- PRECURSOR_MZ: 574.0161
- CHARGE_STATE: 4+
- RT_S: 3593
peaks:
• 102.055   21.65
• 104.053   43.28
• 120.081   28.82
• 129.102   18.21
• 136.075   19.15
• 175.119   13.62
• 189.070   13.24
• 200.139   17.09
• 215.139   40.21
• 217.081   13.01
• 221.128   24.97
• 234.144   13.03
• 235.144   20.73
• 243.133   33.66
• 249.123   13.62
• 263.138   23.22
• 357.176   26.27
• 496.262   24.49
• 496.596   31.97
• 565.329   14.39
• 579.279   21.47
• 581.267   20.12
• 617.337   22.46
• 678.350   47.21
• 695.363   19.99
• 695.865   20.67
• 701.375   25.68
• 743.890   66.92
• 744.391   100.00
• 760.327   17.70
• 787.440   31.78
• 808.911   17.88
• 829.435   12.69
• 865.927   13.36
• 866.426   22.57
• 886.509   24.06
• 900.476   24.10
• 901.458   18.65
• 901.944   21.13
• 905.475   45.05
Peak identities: imm E = 102.055; imm M = 104.053; imm F = 120.081; y1 = 175.119; b2 = 189.070; y13+++ = 496.262; y13+++ isotope = 496.596; y12++ = 695.363; y12++ isotope = 695.865; y13++ = 743.890; y13++ isotope = 744.391; y15++ = 865.927; y15++ isotope = 866.426
Proposed peptide: MGSSEADEPGFMHAARPVTFR
P(correct): 90%
Elemental formula: C98H149N29O31S2
Theoretical neutral mass: 2292.0416 Da
Bond coverage: 5 of 20
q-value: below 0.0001
From protein: Aspartate-alanine antiporter (aspT, A0A3E4I627)
Protein's organism: Bacteroides intestinalis
Neutral mass: 2292.035 Da
Likely also present: LENIVMVDSK (2+), giving y2 = 234.144; b2 = 243.133; b3 = 357.176; y5 = 579.279; y6 = 678.350; y8 = 905.475

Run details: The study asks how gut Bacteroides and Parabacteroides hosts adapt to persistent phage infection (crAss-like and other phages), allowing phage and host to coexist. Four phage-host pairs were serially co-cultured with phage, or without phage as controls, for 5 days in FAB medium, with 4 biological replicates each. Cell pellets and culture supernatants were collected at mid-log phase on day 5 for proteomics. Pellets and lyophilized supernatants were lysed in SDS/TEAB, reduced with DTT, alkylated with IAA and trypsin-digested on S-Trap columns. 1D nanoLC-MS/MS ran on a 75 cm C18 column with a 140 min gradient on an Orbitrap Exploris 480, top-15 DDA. Protein cleavage by trypsin. For these measurements the instrument was Orbitrap Exploris 480 and fragmentation was done by HCD.